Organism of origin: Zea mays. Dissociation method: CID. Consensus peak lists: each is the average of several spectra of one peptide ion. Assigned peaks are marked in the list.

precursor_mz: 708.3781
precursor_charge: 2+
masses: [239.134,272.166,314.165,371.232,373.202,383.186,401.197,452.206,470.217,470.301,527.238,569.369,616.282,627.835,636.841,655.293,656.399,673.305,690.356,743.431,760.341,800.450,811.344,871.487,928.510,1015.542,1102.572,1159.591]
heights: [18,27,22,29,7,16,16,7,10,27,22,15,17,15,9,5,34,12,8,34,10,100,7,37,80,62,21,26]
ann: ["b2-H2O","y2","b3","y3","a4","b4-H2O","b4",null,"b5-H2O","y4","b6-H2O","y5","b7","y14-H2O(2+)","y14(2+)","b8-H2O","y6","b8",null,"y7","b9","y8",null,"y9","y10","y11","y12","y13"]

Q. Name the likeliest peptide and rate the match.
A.
1. (ac)-TLGSSGAGSSVVVPR | 99%

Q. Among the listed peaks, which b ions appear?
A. b3, b4, b7, b8 and b9.

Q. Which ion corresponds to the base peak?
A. The ion at m/z 800.450 is y8, corresponding to the last 8 residues (GSSVVVPR), charge 1+.

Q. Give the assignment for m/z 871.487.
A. m/z 871.487 corresponds to y9, i.e. the last 9 residues (AGSSVVVPR), charge 1+.